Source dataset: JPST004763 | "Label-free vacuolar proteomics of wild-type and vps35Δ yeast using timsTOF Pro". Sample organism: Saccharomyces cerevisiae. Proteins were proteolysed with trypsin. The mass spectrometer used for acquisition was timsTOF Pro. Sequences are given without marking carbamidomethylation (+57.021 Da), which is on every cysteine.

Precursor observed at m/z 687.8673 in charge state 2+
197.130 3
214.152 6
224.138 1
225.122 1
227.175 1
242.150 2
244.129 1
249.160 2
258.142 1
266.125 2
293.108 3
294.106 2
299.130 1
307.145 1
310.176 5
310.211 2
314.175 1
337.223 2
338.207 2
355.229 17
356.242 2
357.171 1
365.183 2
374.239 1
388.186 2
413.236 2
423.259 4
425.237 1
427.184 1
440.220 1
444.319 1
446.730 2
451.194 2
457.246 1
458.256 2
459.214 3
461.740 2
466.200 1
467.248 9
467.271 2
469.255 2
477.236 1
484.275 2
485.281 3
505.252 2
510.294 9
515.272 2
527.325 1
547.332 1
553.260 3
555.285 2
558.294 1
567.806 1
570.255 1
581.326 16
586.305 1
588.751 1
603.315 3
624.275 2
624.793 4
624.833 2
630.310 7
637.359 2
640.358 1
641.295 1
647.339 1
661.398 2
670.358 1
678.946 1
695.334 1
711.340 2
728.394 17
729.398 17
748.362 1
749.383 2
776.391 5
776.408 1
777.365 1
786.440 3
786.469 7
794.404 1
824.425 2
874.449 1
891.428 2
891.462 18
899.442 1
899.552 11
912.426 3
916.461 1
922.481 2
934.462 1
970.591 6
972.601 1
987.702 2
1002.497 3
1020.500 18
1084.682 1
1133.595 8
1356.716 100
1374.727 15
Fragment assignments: 310.176 [y2], 423.259 [y3], 510.294 [y4], 581.326 [y5], 728.394 [y6], 891.462 [y7], 1020.500 [y8], 1133.595 [y9], 242.150 [b2], 355.229 [b3], 484.275 [b4], 647.339 [b5], 794.404 [b6], 874.449 [y7-NH3], 1002.497 [y8-H2O], 558.294 [y9-H2O 2+], 224.138 [b2-H2O], 225.122 [b2-NH3], 337.223 [b3-H2O], 338.207 [b3-NH3], 467.248 [b4-NH3], 630.310 [b5-NH3], 776.391 [b6-H2O], 934.462 [b8-H2O], 214.152 [a2], 1374.727 [p], 553.260 [internal LEYF]
Peptide: QLLEYFASIYK
Probability correct: 99%
PTMs: none; Chemical formula: C67H99N13O18; Theoretical neutral mass: 1373.7231 Da; Bonds covered: 8 of 10; Observed mass: 1373.720 Da